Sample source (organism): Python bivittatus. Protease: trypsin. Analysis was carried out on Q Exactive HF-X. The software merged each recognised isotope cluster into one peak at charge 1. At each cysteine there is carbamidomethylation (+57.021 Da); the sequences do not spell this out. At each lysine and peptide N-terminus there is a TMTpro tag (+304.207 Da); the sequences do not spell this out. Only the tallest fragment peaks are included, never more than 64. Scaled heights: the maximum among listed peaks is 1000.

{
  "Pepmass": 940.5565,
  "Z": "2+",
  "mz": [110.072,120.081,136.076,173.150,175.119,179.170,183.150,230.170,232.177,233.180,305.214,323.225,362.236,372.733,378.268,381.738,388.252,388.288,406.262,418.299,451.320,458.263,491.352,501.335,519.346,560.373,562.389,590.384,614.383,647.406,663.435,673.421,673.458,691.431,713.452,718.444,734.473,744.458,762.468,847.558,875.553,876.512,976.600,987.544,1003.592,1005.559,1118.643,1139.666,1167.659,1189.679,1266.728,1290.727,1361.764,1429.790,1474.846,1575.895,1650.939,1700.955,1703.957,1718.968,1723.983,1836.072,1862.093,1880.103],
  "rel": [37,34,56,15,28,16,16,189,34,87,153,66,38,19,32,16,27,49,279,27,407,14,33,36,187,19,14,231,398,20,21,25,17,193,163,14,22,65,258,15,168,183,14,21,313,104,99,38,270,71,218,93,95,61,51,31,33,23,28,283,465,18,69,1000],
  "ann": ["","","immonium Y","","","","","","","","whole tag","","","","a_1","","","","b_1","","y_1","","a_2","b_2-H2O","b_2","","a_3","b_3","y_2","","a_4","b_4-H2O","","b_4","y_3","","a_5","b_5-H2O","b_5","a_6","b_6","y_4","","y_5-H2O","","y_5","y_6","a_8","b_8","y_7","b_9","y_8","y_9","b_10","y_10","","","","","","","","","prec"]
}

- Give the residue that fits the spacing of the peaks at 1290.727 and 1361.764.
  With a residue mass of 71.037, alanine (A) matches the gap of 71.037.

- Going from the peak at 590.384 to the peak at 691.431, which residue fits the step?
  Measured gap 101.047 versus residue mass 101.048: a match to threonine (T).

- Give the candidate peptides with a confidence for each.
  TIATALEYVYK (prob. 99%)